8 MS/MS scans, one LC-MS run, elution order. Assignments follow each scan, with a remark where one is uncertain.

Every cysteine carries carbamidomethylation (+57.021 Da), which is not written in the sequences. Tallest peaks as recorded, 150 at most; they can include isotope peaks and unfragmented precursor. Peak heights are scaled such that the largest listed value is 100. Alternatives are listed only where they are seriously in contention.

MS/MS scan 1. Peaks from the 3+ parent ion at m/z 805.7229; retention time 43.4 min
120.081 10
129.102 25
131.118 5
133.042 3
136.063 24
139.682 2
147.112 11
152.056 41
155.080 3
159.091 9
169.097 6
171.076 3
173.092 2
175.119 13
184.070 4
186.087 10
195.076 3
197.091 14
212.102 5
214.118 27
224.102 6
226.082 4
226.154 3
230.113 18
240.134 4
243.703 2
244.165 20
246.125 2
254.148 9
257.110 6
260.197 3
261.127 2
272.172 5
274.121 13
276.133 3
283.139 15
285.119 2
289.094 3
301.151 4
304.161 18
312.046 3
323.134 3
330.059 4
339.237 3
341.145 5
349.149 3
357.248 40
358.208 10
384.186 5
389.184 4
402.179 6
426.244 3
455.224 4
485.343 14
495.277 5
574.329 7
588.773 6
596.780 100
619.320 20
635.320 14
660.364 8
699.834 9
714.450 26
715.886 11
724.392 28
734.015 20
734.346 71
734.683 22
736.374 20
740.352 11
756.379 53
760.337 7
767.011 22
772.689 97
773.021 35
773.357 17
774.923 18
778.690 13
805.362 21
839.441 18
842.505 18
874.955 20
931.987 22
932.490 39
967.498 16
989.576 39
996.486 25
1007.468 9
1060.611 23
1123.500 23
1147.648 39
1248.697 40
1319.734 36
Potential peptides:
* VNS(ph)TANAETQATSAFQTQKPLK | tentative
* VNST(ph)ANAETQATSAFQTQKPLK | tentative
The peaks do not settle the modification site.
Labelled peaks (first sequence):
imm. F: 120.081
y1-H2O: 129.102
y1: 147.112
b2-NH3: 197.091
b2: 214.118
y2: 260.197
b3-H3PO4: 283.139
internal TQA: 301.151
y3-H2O: 339.237
y3: 357.248
internal TQK: 358.208
b4-H3PO4: 384.186
b5-H3PO4: 455.224
y4: 485.343
y10 2+: 574.329
y12 2+: 660.364
y6: 714.450
y13-NH3 2+: 715.886
y13 2+: 724.392
y20 3+: 734.683
y14 2+: 774.923
y15 2+: 839.441
y7: 842.505
y16 2+: 874.955
y17 2+: 931.987
y17 2+ iso1: 932.490
y18 2+: 967.498
y8: 989.576
y9: 1060.611
y10: 1147.648
y11: 1248.697
y12: 1319.734

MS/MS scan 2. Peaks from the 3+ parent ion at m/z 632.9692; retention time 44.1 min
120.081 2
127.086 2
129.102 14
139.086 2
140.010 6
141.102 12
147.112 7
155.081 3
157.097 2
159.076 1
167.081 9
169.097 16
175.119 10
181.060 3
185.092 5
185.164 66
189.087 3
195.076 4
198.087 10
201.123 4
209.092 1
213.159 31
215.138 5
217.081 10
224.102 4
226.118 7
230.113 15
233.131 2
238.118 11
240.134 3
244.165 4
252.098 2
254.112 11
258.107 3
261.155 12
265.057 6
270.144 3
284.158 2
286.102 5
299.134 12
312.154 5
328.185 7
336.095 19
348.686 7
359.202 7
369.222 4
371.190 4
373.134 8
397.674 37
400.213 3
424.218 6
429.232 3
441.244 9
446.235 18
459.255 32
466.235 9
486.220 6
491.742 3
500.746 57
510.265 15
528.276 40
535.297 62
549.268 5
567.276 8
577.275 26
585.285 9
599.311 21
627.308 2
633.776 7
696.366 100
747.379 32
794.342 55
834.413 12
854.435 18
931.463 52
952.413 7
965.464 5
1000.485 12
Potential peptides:
* VLDTSSLTQSAPAS(ph)PTNK | confident
Theoretical neutral mass: 1895.8878 Da
Mass error: -1.0 ppm
Matched intensity: 53%
Labelled peaks:
y1-H2O: 129.102
internal AP-CO: 141.102
y1: 147.112
internal SA: 159.076
internal AP: 169.097
a2: 185.164
internal TS: 189.087
internal SL: 201.123
b2: 213.159
internal LT: 215.138
internal DT: 217.081
internal TQ: 230.113
internal APA: 240.134
y2: 261.155
internal S(ph)P: 265.057
b3: 328.185
internal PAS(ph): 336.095
y7-H3PO4 2+: 348.686
y7 2+: 397.674
b4: 429.232
y4-H2O: 441.244
y4: 459.255
y5-H3PO4: 528.276
b6-H2O: 585.285
y6-H3PO4: 599.311
y7-H3PO4: 696.366
y7: 794.342
y9-H3PO4: 854.435
y9: 952.413

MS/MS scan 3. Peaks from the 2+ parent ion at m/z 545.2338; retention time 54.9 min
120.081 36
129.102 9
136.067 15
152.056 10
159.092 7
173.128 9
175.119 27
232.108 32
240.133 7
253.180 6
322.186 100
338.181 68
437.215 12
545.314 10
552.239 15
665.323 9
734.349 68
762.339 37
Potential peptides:
* GSLS(ph)LDDFR | confident
Theoretical neutral mass: 1088.4540 Da
Mass error: -0.8 ppm
Matched intensity: 57%
Labelled peaks:
imm. F: 120.081
y1: 175.119
b3-H2O: 240.133
y2: 322.186
y3: 437.215
y4: 552.239
y5: 665.323
y6-H3PO4: 734.349

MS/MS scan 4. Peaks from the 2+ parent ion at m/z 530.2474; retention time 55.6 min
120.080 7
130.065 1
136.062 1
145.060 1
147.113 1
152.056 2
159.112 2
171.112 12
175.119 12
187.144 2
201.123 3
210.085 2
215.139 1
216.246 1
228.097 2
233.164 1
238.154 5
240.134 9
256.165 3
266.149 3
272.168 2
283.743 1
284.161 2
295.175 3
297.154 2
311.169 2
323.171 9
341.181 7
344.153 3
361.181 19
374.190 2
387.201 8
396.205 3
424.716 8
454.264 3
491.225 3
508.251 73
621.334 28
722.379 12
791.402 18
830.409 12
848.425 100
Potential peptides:
* IGS(ph)TIFGER | confident
Theoretical neutral mass: 1058.4798 Da
Mass error: +0.4 ppm
Matched intensity: 83%
Labelled peaks:
imm. F: 120.080
b2: 171.112
y1: 175.119
internal TI-CO: 187.144
internal TI: 215.139
b3-H3PO4: 240.134
y5 2+: 311.169
b4-H3PO4: 341.181
y3-NH3: 344.153
y3: 361.181
y7-H3PO4 2+: 396.205
y8-H3PO4 2+: 424.716
b5-H3PO4: 454.264
y4-NH3: 491.225
y4: 508.251
y5: 621.334
y6: 722.379
y7-H3PO4: 791.402
y8-H3PO4: 848.425

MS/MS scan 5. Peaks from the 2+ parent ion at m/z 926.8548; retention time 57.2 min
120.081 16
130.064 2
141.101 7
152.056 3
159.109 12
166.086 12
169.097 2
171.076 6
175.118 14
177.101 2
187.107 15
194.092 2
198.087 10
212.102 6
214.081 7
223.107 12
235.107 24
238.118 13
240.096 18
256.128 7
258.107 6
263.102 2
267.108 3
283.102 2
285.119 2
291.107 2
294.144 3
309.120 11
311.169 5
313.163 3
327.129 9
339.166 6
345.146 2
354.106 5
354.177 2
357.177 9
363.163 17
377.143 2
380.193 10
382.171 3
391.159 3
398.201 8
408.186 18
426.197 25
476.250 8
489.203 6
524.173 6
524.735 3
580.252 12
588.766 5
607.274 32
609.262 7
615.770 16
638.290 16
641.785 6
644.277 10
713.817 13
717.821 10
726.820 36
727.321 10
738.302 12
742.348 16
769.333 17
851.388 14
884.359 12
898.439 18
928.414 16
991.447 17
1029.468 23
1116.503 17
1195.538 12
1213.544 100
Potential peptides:
* VSS(ph)TSPSTGEHELS(ph)AGF | leaning
* VS(ph)STSPSTGEHELS(ph)AGF | doubtful
* VSSTS(ph)PSTGEHELS(ph)AGF | doubtful
The peaks do not settle the modification site.
Labelled peaks (first sequence):
imm. F: 120.081
y1: 166.086
b2-H2O: 169.097
b2: 187.107
y2: 223.107
b3-H3PO4: 256.128
y3: 294.144
b3: 354.106
b4-H3PO4: 357.177
y4-H3PO4: 363.163
internal HEL: 380.193
y5-H3PO4: 476.250
b5-H2O: 524.173
y12-H3PO4 2+: 607.274
internal PSTGEH: 609.262
y7-H3PO4: 742.348
y10-H3PO4: 1029.468
y12-H3PO4: 1213.544

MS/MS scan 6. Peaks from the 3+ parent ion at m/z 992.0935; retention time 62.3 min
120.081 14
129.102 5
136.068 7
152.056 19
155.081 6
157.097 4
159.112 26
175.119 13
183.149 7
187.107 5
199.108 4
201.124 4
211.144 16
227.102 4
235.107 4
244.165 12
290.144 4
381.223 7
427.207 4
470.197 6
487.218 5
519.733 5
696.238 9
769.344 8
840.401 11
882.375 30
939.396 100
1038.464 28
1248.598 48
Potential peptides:
* LGSTFSLDTSMSMNSS(ph)PLVGPECDHPK | doubtful
* LGSTFS(ph)LDTSMSMNSSPLVGPECDHPK | doubtful
* LGSTFSLDTSMS(ph)MNSSPLVGPECDHPK | doubtful
* LGS(ph)TFSLDTSMSMNSSPLVGPECDHPK | doubtful
The peaks do not settle the modification site.
Labelled peaks (first sequence):
imm. F: 120.081
y1-H2O: 129.102
internal GP: 155.081
internal VG: 157.097
internal PL-CO: 183.149
internal PE-CO: 199.108
internal SL: 201.124
internal PL: 211.144
internal PE: 227.102
internal FS: 235.107
y2: 244.165
y3: 381.223
y8 2+: 470.197
y9 2+: 519.733
y7: 882.375
y8: 939.396
y9: 1038.464
y11: 1248.598

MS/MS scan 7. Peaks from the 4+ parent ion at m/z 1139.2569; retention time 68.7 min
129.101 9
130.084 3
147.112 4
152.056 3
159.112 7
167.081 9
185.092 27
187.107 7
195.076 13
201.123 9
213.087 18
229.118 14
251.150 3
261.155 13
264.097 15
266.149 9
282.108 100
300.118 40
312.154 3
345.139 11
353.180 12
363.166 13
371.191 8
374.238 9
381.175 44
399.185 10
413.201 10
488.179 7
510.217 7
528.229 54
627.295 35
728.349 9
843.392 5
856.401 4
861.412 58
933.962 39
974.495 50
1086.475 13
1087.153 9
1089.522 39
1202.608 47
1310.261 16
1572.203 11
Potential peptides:
* DPSVEVTQDLIDES(ph)EEERFEEMPETSHLIDLPTCELNK | fairly confident
Theoretical neutral mass: 4553.0027 Da
Mass error: -0.9 ppm
Matched intensity: 86%
Labelled peaks:
y1-H2O: 129.101
y1-NH3: 130.084
y1: 147.112
internal SV-CO: 159.112
a2: 185.092
internal SV: 187.107
b2-H2O: 195.076
internal VT: 201.123
b2: 213.087
internal VE: 229.118
internal HL: 251.150
y2: 261.155
b3-H2O: 282.108
b3: 300.118
internal TQD: 345.139
a4: 371.191
y3: 374.238
b4-H2O: 381.175
b4: 399.185
internal PSVE: 413.201
internal PTCE: 488.179
b5-H2O: 510.217
b5: 528.229
b6: 627.295
b7: 728.349
y7-H2O: 843.392
b8: 856.401
y7: 861.412
y16 2+: 933.962
y8: 974.495
y9: 1089.522
y10: 1202.608

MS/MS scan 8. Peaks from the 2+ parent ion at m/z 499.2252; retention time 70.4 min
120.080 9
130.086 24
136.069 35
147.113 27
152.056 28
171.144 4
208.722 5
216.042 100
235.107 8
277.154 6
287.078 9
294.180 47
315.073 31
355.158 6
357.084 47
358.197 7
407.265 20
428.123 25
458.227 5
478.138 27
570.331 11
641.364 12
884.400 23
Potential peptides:
* (ac)-AY(ph)AYLFK | confident
Theoretical neutral mass: 996.4358 Da
Mass error: +0.1 ppm
Matched intensity: 82%
Labelled peaks:
imm. F: 120.080
y1-NH3: 130.086
y1: 147.113
imm. Y(ph): 216.042
internal AY: 235.107
y2-NH3: 277.154
internal Y(ph)A-CO: 287.078
y2: 294.180
internal Y(ph)A: 315.073
b2: 357.084
y3: 407.265
b3: 428.123
internal Y(ph)AY: 478.138
y4: 570.331
y5: 641.364
y6: 884.400

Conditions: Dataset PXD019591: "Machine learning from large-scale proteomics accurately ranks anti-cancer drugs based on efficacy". This sample is of Homo sapiens origin. Proteomic and phosphoproteomic profiling of a panel of AML, esophageal and hepatocellular carcinoma cell lines, each grown in three independent cultures, to train a machine learning model that ranks anti-cancer drugs by efficacy. Runs are basal profiles without drug treatment. Sample conditions: material: cancer cell line. enzyme=trypsin. Instrument | Q Exactive Plus.